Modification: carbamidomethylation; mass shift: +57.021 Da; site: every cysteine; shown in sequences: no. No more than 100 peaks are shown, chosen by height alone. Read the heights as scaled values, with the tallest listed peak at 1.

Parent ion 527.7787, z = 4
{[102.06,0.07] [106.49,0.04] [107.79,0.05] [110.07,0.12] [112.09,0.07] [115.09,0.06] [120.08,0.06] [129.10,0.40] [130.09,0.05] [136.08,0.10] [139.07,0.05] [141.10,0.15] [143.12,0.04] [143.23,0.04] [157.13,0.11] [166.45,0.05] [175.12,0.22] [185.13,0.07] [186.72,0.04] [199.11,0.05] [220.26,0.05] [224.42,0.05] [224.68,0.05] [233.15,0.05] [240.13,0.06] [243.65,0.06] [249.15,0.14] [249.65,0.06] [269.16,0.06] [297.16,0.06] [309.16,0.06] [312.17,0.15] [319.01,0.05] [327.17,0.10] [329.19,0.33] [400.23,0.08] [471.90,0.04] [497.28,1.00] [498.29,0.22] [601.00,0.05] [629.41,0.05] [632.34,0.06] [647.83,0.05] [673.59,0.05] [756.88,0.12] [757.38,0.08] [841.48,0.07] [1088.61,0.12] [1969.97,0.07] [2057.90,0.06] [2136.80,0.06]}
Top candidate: unidentified
Observed mass: 2107.086 Da

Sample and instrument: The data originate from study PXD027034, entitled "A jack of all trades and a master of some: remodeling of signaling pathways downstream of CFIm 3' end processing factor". The sample under study is from Homo sapiens. Sample details: material: cultured cells (cell line). The mass spectrometer used for acquisition was Q Exactive HF. Fragments were measured at unit resolution, so match them within 0.5 m/z.